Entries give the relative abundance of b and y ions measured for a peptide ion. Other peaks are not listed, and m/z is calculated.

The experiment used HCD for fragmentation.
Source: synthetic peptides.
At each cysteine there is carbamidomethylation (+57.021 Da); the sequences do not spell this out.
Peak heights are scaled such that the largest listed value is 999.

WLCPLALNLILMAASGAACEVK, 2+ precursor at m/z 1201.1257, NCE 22
147.113[61] "y1"
246.181[51] "y2"
375.224[57] "y3"
460.201[685] "b3"
535.254[112] "y4"
606.292[164] "y5"
670.338[139] "b5"
677.329[58] "y6"
734.350[245] "y7"
741.375[378] "b6"
821.382[354] "y8"
854.459[316] "b7"
892.419[495] "y9"
963.456[573] "y10"
968.502[102] "b8"
971.529[556] "y19(2+)"
1051.544[999] "y20(2+)"
1081.586[362] "b9"
1094.497[522] "y11"
1108.086[39] "y21(2+)"
1194.670[335] "b10"
1207.581[796] "y12"
1307.754[209] "b11"
1320.665[511] "y13"
1433.749[206] "y14"
1438.795[180] "b12"
1509.832[122] "b13"
1547.792[534] "y15"
1580.869[96] "b14"
1660.876[414] "y16"
1667.901[41] "b15"
1731.913[228] "y17"
1795.960[56] "b17"
1866.997[30] "b18"
1942.050[616] "y19"

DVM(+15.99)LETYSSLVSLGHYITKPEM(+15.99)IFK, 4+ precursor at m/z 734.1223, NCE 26
147.113[78] "y1"
215.103[340] "b2"
294.181[69] "y2"
362.138[799] "b3"
454.749[36] "y7(2+)"
475.222[180] "b4"
560.632[64] "y14(3+)"
593.655[78] "y15(3+)"
604.265[126] "b5"
631.350[56] "y16(3+)"
660.361[116] "y17(3+)"
689.371[78] "y18(3+)"
711.876[115] "y11(2+)"
740.387[290] "y12(2+)"
743.726[118] "y19(3+)"
777.408[307] "y20(3+)"
780.396[178] "y6"
796.929[178] "y13(2+)"
820.422[238] "y21(3+)"
840.445[999] "y14(2+)"
858.117[361] "y22(3+)"
889.979[648] "y15(2+)"
907.129[310] "y23(3+)"
946.521[184] "y16(2+)"
990.037[311] "y17(2+)"
1009.539[70] "y8"
1033.553[552] "y18(2+)"
1115.085[230] "y19(2+)"
1122.623[40] "y9"
1165.609[381] "y20(2+)"
1230.130[85] "y21(2+)"
1285.686[38] "y10"
1286.672[44] "y22(2+)"

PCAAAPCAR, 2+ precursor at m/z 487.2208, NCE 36
175.119[179] "y1"
258.091[500] "b2"
329.128[277] "b3"
400.165[102] "b4"
406.187[16] "y3"
471.202[47] "b5"
503.239[484] "y4"
574.277[281] "y5"
645.314[576] "y6"
716.351[999] "y7"
876.381[785] "y8"

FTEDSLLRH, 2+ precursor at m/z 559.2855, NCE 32
156.077[999] "y1"
249.123[63] "b2"
312.178[40] "y2"
425.262[40] "y3"
435.227[47] "y7(2+)"
485.751[71] "y8(2+)"
538.346[32] "y4"
625.378[81] "y5"
740.405[165] "y6"
869.448[225] "y7"
962.494[67] "b8"
970.495[89] "y8"

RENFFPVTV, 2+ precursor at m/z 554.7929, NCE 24
118.086[70] "y1"
219.134[690] "y2"
347.669[100] "b5(2+)"
396.195[290] "b6(2+)"
415.255[217] "y4"
445.730[89] "b7(2+)"
496.253[221] "b8(2+)"
547.262[86] "b4"
562.324[22] "y5"
694.331[709] "b5"
890.452[999] "b7"
991.500[155] "b8"

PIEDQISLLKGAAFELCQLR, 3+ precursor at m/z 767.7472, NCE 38
175.119[267] "y1"
211.144[424] "b2"
288.203[67] "y2"
340.187[203] "b3"
416.262[48] "y3"
455.214[245] "b4"
576.292[157] "y4"
583.272[232] "b5"
646.843[145] "y11(2+)"
689.376[270] "y5"
696.356[101] "b6"
703.385[37] "y12(2+)"
783.388[90] "b7"
803.443[40] "y14(2+)"
818.419[231] "y6"
859.985[30] "y15(2+)"
965.487[304] "y7"
981.527[32] "y17(2+)"
1036.524[353] "y8"
1102.591[39] "y19(2+)"
1107.562[172] "y9"
1164.583[999] "y10"
1292.678[420] "y11"
1405.762[193] "y12"
1518.846[56] "y13"
1605.878[141] "y14"